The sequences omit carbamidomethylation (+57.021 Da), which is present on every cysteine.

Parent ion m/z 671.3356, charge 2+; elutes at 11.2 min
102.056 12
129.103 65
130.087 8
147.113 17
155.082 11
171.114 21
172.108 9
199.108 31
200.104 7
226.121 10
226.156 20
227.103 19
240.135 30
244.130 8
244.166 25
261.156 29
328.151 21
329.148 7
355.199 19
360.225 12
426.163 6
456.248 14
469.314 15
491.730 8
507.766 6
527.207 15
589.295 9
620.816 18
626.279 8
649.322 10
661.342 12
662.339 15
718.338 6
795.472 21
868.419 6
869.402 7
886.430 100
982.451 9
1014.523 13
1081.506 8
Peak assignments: y(1) = 147.113, y(2) = 261.156, y(3) = 360.225, y(5) = 589.295, y(6) = 718.338, y(8) = 886.430, y(9) = 1014.523, y(9)^2+ = 507.766, y(11)^2+ = 620.816, b(2) = 199.108, b(3) = 328.151, b(4) = 456.248, b(9) = 982.451, b(9)^2+ = 491.730, y(1)-H2O = 129.103, y(1)-NH3 = 130.087, y(2)-NH3 = 244.130, y(8)-H2O = 868.419, y(8)-NH3 = 869.402, a(2) = 171.114, parent-H2O^2+ = 662.339, internal KP = 226.156, internal PE = 227.103, internal NDV = 329.148, internal PEK = 355.199, internal PAEND = 527.207, internal PAENDV = 626.279, imm(E) = 102.056
Potential peptides:
#1 TPEKPAENDVNK (secure, 99%)
Precursor mass error: -0.4 ppm; Explained intensity: 76%; Bond coverage: 9 of 11; Protein match: Mitochondrial import inner membrane translocase subunit TIM50 (TIM50, Q4I099); Taxon: Gibberella zeae; Precursor neutral mass: 1340.657 Da

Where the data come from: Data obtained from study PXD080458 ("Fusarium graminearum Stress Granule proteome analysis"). The sample material stems from Fusarium graminearum. Experimental condition: extract: stress granule-enriched fraction. For digestion, trypsin was used. Analysis was carried out on Q Exactive.